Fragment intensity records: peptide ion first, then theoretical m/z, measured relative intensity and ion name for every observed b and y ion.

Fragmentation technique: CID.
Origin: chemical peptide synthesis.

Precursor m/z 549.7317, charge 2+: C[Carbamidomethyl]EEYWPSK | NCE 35
234.14	8 [y2]
259.14	1 [y4²⁺]
290.08	25 [b2]
331.20	100 [y3]
340.67	1 [y5²⁺]
405.20	1 [y6²⁺]
419.12	31 [b3]
469.72	1 [y7²⁺]
517.28	41 [y4]
582.19	19 [b4]
680.34	40 [y5]
768.27	40 [b5]
809.38	79 [y6]
865.32	4 [b6]
938.43	5 [y7]
952.35	4 [b7]

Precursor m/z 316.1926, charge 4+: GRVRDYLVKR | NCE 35
107.57	1 [b2²⁺]
134.77	1 [y3³⁺]
152.11	1 [y2²⁺]
157.10	1 [b3²⁺]
157.10	1 [b4³⁺]
175.12	27 [y1]
201.64	8 [y3²⁺]
214.13	2 [b2]
226.81	1 [y5³⁺]
235.15	5 [b4²⁺]
258.19	3 [y4²⁺]
265.16	1 [y6³⁺]
287.50	2 [b7³⁺]
292.67	100 [b5²⁺]
303.21	73 [y2]
313.20	1 [b3]
317.19	1 [y7³⁺]
320.52	1 [b8³⁺]
339.72	39 [y5²⁺]
350.21	4 [y8³⁺]
363.22	1 [b9³⁺]
374.20	63 [b6²⁺]
397.23	4 [y6²⁺]
402.25	36 [y9³⁺]
402.28	36 [y3]
430.74	95 [b7²⁺]
469.30	1 [b4]
475.28	1 [y7²⁺]
480.27	15 [b8²⁺]
515.37	3 [y4]
524.82	1 [y8²⁺]
544.32	1 [b9²⁺]
584.33	1 [b5]
678.43	1 [y5]
747.39	1 [b6]

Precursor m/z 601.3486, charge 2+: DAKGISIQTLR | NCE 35
175.12	1 [y1]
187.07	1 [b2]
243.14	1 [b5²⁺]
288.20	1 [y2]
315.17	4 [b3]
343.20	1 [b7²⁺]
359.22	1 [y6²⁺]
372.19	10 [b4]
389.25	5 [y3]
407.23	1 [b8²⁺]
444.27	1 [y8²⁺]
485.27	23 [b5]
508.32	67 [y9²⁺]
514.29	1 [b10²⁺]
517.31	12 [y4]
543.84	75 [y10²⁺]
572.30	4 [b6]
630.39	11 [y5]
685.39	4 [b7]
717.43	73 [y6]
813.45	2 [b8]
830.51	20 [y7]
887.53	100 [y8]
914.49	1 [b9]
1015.63	2 [y9]
1027.58	2 [b10]
1086.66	1 [y10]

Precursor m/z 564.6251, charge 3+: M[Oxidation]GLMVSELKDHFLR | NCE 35
175.12	1 [y1]
205.06	9 [b2]
218.14	1 [y3²⁺]
286.67	3 [y4²⁺]
288.20	1 [y2]
318.15	25 [b3]
344.18	3 [y5²⁺]
408.23	3 [y6²⁺]
435.27	4 [y3]
449.19	5 [b4]
503.26	5 [b9²⁺]
548.26	5 [b5]
572.81	44 [y9²⁺]
622.34	36 [y10²⁺]
629.30	2 [b11²⁺]
635.29	1 [b6]
687.86	100 [y11²⁺]
702.84	1 [b12²⁺]
744.41	20 [y12²⁺]
759.38	2 [b13²⁺]
764.33	3 [b7]
772.92	39 [y13²⁺]
815.45	3 [y6]
877.42	1 [b8]
928.54	1 [y7]
1005.51	1 [b9]
1057.58	1 [y8]
1120.54	1 [b10]
1144.61	1 [y9]
1243.68	1 [y10]
1257.60	1 [b11]
1374.72	1 [y11]

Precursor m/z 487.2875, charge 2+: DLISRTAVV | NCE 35
217.15	15 [y2]
229.12	20 [b2]
273.17	1 [y5²⁺]
288.19	1 [y3]
342.20	14 [b3]
373.23	17 [y7²⁺]
379.21	5 [b7²⁺]
389.24	2 [y4]
428.75	100 [b8²⁺]
429.77	3 [y8²⁺]
545.34	3 [y5]
585.34	5 [b5]
632.37	30 [y6]
686.38	3 [b6]
745.46	25 [y7]
757.42	32 [b7]
856.49	45 [b8]
858.54	1 [y8]

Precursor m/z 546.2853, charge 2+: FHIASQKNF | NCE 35
166.09	3 [y1]
235.13	1 [b4²⁺]
268.64	19 [y4²⁺]
278.65	1 [b5²⁺]
280.13	12 [y2]
285.13	100 [b2]
312.16	1 [y5²⁺]
398.22	78 [b3]
404.22	1 [y7²⁺]
406.72	13 [b7²⁺]
408.22	8 [y3]
463.75	30 [b8²⁺]
469.26	17 [b4]
472.75	32 [y8²⁺]
536.28	2 [y4]
556.29	6 [b5]
623.31	22 [y5]
684.35	18 [b6]
694.35	57 [y6]
807.44	79 [y7]
812.44	33 [b7]
926.48	2 [b8]
944.49	1 [y8]